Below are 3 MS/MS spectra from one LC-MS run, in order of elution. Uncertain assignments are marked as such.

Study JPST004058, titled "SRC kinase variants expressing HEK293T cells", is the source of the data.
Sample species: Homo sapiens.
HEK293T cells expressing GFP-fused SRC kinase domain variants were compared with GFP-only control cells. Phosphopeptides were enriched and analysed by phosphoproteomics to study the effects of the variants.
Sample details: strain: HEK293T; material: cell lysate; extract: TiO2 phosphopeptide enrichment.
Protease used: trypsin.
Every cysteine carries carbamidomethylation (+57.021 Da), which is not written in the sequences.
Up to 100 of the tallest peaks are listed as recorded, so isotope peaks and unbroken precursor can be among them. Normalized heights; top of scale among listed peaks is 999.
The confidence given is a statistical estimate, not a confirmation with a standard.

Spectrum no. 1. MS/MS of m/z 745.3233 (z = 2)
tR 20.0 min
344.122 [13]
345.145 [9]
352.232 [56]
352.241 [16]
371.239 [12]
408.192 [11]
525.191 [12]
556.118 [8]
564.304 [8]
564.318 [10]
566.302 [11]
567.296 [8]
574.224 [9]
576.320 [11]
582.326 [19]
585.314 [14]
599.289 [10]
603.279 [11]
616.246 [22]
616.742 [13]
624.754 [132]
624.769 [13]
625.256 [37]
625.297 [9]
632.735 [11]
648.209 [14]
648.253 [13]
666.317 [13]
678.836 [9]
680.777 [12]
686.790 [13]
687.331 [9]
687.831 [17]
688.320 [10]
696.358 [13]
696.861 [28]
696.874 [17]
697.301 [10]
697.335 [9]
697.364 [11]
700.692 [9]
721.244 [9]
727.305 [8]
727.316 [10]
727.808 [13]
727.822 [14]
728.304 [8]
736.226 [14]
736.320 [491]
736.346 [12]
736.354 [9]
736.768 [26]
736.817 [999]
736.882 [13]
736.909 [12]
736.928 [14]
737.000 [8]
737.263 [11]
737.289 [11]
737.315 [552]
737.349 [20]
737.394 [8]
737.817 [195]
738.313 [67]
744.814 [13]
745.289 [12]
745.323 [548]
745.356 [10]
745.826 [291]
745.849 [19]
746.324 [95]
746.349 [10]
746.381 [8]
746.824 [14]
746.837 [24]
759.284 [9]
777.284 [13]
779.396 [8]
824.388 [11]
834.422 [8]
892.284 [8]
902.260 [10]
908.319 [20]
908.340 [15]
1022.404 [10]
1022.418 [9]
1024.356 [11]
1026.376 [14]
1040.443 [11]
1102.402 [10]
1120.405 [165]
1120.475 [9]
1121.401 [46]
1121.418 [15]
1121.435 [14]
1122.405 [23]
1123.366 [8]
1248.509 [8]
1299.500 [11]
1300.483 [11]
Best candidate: QIKPDMETY(ph)ER (0.90)
Assignments:
mz,ion
352.232,b3-H2O
564.318,b5-H2O
582.326,b5
616.246,y9-NH3 2+
616.742,y9-NH3 2+ M+1
624.754,y9 2+
625.256,y9 2+ M+1
736.320,p-H2O 2+
736.817,p-NH3 2+
745.323,p 2+
745.826,p 2+ M+1
746.324,p 2+ M+2
746.824,p 2+ M+3
777.284,y5
908.319,y6
1102.402,y8-H2O
1120.405,y8
1121.401,y8 M+1
1122.405,y8 M+2
1248.509,y9

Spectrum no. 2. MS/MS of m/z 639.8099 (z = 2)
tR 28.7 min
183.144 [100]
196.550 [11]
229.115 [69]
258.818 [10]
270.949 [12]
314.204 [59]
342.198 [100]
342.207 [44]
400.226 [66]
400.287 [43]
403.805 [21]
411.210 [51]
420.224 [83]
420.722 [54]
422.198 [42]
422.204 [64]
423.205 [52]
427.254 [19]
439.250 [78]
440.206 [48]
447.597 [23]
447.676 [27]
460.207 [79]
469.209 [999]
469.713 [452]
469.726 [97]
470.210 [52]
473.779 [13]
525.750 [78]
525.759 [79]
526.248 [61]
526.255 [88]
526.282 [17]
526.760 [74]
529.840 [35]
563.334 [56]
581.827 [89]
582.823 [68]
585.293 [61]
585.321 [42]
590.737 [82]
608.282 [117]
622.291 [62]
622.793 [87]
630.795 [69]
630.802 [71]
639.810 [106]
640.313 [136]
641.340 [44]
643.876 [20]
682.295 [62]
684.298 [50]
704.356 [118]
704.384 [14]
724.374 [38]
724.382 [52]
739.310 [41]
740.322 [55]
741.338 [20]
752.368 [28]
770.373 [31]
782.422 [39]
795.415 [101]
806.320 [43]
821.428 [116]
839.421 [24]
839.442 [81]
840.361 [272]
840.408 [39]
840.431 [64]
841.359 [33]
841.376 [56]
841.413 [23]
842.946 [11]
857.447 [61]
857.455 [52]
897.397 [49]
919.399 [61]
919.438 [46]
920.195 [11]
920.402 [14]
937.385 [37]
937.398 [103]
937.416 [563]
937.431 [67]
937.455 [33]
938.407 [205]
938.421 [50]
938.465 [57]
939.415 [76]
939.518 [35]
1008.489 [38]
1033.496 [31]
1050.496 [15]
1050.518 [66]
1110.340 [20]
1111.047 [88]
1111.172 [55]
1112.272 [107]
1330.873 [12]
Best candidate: LDIPTGTT(ph)PQR (0.75); else LDIPTGT(ph)TPQR (0.20)
The peaks do not settle the modification site.
Assignments, taking the likeliest candidate:
mz,ion
229.115,b2
314.204,a3
342.207,b3
400.226,y3
420.224,y8-H3PO4 2+
420.722,y8-H3PO4 2+ M+1
439.250,b4
460.207,y8-H2O 2+
469.209,y8 2+
469.713,y8 2+ M+1
525.750,y9 2+
526.248,y9 2+ M+1
526.255,y9 2+ M+1
526.760,y9 2+ M+2
630.802,p-H2O 2+
639.810,p 2+
640.313,p 2+ M+1
682.295,y5
739.310,y6
839.442,y8-H3PO4
840.361,y7
841.359,y7 M+1
919.399,y8-H2O
920.402,y8-H2O M+1
937.416,y8
1050.496,y9

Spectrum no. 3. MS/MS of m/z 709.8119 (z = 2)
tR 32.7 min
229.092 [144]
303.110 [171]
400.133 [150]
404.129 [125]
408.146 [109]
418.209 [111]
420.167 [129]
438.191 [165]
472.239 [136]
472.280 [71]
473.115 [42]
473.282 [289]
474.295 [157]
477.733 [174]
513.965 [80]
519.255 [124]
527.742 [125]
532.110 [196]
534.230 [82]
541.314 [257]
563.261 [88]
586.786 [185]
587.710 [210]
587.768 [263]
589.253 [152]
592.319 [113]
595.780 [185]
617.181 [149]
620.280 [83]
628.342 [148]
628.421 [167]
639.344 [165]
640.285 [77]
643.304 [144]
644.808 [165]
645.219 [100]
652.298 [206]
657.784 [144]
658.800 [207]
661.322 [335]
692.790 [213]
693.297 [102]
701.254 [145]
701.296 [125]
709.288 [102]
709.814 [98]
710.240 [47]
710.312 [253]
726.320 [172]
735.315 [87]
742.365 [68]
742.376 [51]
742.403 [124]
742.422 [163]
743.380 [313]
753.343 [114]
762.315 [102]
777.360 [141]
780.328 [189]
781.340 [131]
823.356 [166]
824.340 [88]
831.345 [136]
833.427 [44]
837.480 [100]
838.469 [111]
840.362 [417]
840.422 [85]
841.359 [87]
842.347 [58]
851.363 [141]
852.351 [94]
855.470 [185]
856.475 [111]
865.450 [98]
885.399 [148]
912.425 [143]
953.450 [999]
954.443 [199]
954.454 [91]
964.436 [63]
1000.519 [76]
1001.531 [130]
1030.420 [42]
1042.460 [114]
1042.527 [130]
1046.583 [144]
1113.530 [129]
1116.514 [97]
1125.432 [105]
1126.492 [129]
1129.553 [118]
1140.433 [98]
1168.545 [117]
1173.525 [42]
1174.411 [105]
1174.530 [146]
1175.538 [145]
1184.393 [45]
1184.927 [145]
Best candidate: NMGYLNSS(ph)PLSR (0.90); else NMGYLNSSPLS(ph)R (0.05)
The peaks do not settle the modification site.
Assignments, taking the likeliest candidate:
mz,ion
303.110,b3
472.280,y4
541.314,y5-H3PO4
628.342,y6-H3PO4
701.296,p-NH3 2+
709.814,p 2+
726.320,y6
742.376,y7-H3PO4
762.315,b7-H2O
780.328,b7
840.362,y7
841.359,y7 M+1
855.470,y8-H3PO4
856.475,y8-H3PO4 M+1
953.450,y8
954.454,y8 M+1
1116.514,y9
1140.433,b10-NH3
1173.525,y10